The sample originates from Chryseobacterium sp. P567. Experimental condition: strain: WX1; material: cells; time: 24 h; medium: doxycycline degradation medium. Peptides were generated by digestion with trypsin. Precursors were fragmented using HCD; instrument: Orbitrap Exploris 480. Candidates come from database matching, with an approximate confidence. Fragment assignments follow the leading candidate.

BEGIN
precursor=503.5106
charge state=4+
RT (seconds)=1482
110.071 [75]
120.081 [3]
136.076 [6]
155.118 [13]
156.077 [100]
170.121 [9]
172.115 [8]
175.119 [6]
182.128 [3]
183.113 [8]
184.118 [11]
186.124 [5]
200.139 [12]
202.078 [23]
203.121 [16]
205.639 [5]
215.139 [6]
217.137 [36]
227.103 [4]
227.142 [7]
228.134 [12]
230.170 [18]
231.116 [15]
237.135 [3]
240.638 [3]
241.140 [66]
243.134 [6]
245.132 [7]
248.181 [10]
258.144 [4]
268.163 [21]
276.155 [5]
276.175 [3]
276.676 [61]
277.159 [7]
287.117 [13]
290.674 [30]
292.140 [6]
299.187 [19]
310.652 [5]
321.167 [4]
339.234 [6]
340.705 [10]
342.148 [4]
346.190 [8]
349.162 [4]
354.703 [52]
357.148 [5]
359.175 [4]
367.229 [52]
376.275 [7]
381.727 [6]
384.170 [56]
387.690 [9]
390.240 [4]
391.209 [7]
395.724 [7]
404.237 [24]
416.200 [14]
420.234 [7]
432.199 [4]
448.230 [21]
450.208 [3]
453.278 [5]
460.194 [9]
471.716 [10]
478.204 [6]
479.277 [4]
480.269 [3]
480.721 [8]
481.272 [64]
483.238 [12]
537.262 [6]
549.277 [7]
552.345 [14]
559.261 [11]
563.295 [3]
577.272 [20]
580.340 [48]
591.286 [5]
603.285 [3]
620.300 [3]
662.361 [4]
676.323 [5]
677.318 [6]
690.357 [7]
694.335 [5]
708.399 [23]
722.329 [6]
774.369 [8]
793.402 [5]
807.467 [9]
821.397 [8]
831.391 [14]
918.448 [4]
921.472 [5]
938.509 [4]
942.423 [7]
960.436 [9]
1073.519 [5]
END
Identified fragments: {"y1": 156.077, "imm(H)": 110.071, "b2^2": 241.140, "b2": 481.272, "y3": 384.170, "b4^2": 354.703, "b1": 367.229, "b3": 580.340, "internal MI-28": 217.137, "b3^2": 290.674, "b5^2": 404.237, "b4": 708.399, "cleaved tag": 230.170, "internal VM-28": 203.121, "internal VM": 231.116, "y8": 831.391, "y8^2": 416.200, "a3": 552.345, "y2": 287.117, "y4": 483.238, "internal VQ": 228.134, "internal VQ-28": 200.139, "b1^2": 184.118, "y9-18^2": 471.716, "b5": 807.467, "y7^2": 387.690, "y9": 960.436, "y9^2": 480.721, "b4-17^2": 346.190, "y7": 774.369, "b5-17^2": 395.724, "internal PGHV": 391.209, "y9-18": 942.423, "internal MI": 245.132, "y10^2": 537.262, "a1": 339.234, "internal IE": 243.134, "internal IE-28": 215.139, "y6": 677.318, "internal PGH": 292.140, "b6-17": 921.472, "a2": 453.278, "y5^2": 310.652, "y10": 1073.519, "b6": 938.509, "internal QVM": 359.175, "internal GPGH": 349.162, "y5": 620.300, "internal HV": 237.135}
Proposed peptides:
#1 [+229.1629]-HNVQVMIEGPGHVPMH [firm, 99%]
Molecular formula: C85[13C]4H140N25[15N]O23S2; Calculated mass: 2010.0131 Da; Precursor mass error: +0.1 ppm; Bonds covered: 15 of 15; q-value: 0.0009; Termini: one end was not made by the enzyme; Order not fixed by the main ion series: none